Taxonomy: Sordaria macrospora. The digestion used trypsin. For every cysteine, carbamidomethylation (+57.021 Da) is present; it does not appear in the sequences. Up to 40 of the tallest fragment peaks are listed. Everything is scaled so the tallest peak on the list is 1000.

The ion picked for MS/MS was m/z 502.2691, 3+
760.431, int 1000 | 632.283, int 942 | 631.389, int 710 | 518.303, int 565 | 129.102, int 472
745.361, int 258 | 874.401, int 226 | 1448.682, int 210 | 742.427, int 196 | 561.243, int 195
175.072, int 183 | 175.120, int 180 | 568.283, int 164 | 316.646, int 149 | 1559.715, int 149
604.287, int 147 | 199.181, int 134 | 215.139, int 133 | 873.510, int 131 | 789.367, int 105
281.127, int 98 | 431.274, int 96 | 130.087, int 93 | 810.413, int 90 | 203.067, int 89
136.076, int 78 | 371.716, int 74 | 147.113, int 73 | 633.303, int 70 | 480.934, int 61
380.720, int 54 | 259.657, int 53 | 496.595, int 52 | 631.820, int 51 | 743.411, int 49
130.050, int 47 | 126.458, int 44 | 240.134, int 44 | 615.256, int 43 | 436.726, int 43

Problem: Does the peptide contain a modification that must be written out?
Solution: Yes - oxidation on M1.

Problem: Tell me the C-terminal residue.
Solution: Arginine (R).

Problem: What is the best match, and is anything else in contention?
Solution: M(ox)REQAIELSQKR
Conf.: 99%
Other candidates: none in contention

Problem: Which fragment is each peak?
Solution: y(1) = 175.12 | y(3) = 431.27 | y(4) = 518.30 | y(4)++ = 259.66 | y(5) = 631.39 | y(6) = 760.43 | y(6)++ = 380.72 | y(7) = 873.51 | b(4) = 561.24 | b(4)++ = 281.13 | b(5) = 632.28 | b(5)++ = 316.65 | b(6) = 745.36 | b(7) = 874.40 | y(6)-H2O = 742.43 | y(6)-NH3 = 743.41 | y(6)-H2O++ = 371.72 | b(5)-CH4SO = 568.28 | b(5)-NH3 = 615.26 | b(7)-CH4SO = 810.41 | a(5) = 604.29 | precursor-CH4SO+++ = 480.93 | precursor-NH3+++ = 496.60